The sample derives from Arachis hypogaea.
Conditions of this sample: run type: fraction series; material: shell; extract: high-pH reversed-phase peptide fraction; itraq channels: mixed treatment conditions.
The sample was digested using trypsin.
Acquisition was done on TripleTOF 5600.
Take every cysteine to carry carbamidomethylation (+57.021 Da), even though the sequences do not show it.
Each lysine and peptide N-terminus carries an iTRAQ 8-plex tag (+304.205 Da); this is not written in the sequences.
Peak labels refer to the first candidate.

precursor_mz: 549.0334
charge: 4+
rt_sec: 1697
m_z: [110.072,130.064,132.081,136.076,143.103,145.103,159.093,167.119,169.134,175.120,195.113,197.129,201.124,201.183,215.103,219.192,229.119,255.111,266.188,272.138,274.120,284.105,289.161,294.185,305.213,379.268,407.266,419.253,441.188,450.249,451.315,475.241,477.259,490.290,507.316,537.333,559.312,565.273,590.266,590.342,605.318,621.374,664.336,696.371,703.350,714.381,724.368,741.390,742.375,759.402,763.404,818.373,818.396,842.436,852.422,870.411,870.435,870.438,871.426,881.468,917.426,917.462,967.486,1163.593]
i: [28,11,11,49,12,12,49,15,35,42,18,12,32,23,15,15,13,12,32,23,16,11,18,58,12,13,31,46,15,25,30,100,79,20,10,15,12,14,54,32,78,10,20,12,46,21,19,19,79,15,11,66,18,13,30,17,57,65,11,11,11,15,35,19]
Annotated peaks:
175.120: y1
289.161: y2
475.241: y3
590.266: y4
703.350: y5
818.373: y6
917.462: y7
852.422: y14^2
419.253: b1
490.290: b2
605.318: b3
742.375: b4
870.438: b5
967.486: b6
1163.593: b8
272.138: y2-17
724.368: b4-18
714.381: a4
842.436: a5
167.119: PP-28 internal
169.134: PV-28 internal
195.113: PP internal
197.129: PV internal
201.124: DL-28 internal
215.103: VD internal
229.119: DL internal
407.266: PPVL internal
110.072: H immonium
159.093: W immonium
305.213: cleaved tag
First choice: NAN[Deamidated]HQPPVLVDLDWNR [high, 99%]
Mods: deamidation on N3
Elemental formula: C90[13C]7H149N28[15N]O29
Calculated monoisotopic mass: 2192.1281 Da
Explained intensity: 59%